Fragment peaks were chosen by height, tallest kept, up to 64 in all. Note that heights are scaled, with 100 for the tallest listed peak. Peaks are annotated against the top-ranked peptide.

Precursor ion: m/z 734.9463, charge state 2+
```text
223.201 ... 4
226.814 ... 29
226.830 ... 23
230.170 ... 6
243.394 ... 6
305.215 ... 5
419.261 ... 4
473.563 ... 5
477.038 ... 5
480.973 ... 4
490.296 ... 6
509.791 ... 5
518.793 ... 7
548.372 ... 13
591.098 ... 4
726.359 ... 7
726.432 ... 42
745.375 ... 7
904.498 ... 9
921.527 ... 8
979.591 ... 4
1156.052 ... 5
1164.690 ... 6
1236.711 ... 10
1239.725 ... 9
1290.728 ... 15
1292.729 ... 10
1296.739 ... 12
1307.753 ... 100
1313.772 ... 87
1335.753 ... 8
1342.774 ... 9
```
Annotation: 548.37 y2 +PK[TMTpro] | 979.59 y5 +FQR | 419.26 b1 +[TMTpro]-N | 490.30 b2 +A | 921.53 b5 +FQR | 509.79 b6++ +P | 904.50 b5-NH3 | 726.43 precursor-NH3++ | 305.22 tag ion
ID: [TMTpro]-NAFQRPK[TMTpro] - fairly confident
Mods: a TMTpro tag on the N-terminus and a TMTpro tag on K7
Chemical formula: C54[13C]14H111N15[15N]4O16
Theoretical neutral mass: 1467.8807 Da
Backbone bonds with an ion: 4 of 6
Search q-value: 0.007
Protein match: fructose-bisphosphate aldolase (fba, Q6MKP8)
Residues: 282-288
Protein's organism: Bdellovibrio bacteriovorus
Observed mass: 1467.878 Da
Stretches of unproven order: F3-R5

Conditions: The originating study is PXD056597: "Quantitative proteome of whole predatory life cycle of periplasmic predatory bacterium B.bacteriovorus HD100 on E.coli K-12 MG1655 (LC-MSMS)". Sample organism: Bdellovibrio bacteriovorus HD100. The sample: strain: HD100 and K-12 MG1655; material: cell pellet; genotype: wild type; medium: Ca/HEPES buffer. Digestion was done with trypsin. Tandem mass spectra were obtained on Orbitrap Fusion Lumos.